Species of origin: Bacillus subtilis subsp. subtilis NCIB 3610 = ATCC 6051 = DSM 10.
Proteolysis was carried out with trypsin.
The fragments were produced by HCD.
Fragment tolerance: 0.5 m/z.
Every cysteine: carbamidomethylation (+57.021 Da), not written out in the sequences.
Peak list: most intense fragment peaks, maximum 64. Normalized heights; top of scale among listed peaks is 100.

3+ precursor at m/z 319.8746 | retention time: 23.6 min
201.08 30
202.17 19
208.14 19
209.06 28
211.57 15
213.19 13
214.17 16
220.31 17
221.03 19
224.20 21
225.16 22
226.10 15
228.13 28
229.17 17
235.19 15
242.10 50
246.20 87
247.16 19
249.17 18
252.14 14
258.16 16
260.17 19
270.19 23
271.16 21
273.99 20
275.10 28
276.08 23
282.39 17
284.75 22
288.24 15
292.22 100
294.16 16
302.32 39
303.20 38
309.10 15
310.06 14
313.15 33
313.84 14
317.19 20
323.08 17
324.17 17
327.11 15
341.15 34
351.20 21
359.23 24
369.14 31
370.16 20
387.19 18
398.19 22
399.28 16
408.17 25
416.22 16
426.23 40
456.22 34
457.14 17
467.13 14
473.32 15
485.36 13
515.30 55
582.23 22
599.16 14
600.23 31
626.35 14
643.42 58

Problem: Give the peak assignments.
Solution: 246.20 is y2 +VK; 359.23 is y3 +L; 473.32 is y4 +N; 309.10 is y6²⁺ +GS; 242.10 is b2 +KI; 341.15 is b3 +V; 398.19 is b4 +G; 324.17 is b3-NH3; 313.15 is a3

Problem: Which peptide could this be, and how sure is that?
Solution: KIVGSNLVK
Certainty: 0.95

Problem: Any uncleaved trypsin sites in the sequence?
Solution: Yes; the enzyme missed 1, after K1.

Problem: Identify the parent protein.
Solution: Arginine biosynthesis bifunctional protein ArgJ (argJ, P36843), residues 304 to 312.